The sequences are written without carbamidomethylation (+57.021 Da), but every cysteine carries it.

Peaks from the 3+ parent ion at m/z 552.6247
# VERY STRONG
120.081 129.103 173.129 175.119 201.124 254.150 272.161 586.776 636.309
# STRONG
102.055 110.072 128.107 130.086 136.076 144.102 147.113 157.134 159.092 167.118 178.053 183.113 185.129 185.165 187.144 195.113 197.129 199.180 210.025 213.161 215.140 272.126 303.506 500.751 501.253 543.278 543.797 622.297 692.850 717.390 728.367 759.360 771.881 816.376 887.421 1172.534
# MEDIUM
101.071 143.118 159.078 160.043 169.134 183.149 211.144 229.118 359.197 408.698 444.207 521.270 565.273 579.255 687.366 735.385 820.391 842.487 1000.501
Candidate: ISALVGDLAGHGFQDR
Reliability: very strong, 99%
Elemental formula: C72H114N22O23; Monoisotopic mass: 1654.8427 Da; Precursor mass error: +5.8 ppm; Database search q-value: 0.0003; Protein: Sugar phosphate isomerase/epimerase family protein (KB449_03415, A0ABT6TDF3); Residues whose order the peaks leave open: G6-D7, F13-D15
Matched peaks:
- y1, 175.119
- y4, 565.273
- y5, 622.297
- y6, 759.360
- y7, 816.376
- y7++, 408.698
- y8, 887.421
- y8++, 444.207
- y9, 1000.501
- y9++, 500.751
- y11, 1172.534
- y11++, 586.776
- y12++, 636.309
- y13++, 692.850
- y14++, 728.367
- y15++, 771.881
- b2, 201.124
- b3, 272.161
- b2-H2O, 183.113
- b3-H2O, 254.150
- a2, 173.129
- internal AL-CO, 157.134
- internal SA, 159.078
- internal AL, 185.129
- internal LV-CO, 185.165
- internal LV, 213.161
- internal DL, 229.118
- internal VGD, 272.126
- Q immonium, 101.071
- H immonium, 110.072
- F immonium, 120.081
- y9++ isotope, 501.253

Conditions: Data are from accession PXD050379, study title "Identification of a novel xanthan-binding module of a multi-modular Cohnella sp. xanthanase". Species of origin: Cohnella sp. Sample conditions: strain: 56 VKM B-36720; genome: JAZDQE000000000; material: culture supernatant (secretome); extract: in-gel tryptic digest. Protein cleavage by trypsin. Run on Q Exactive HF, fragmented with HCD.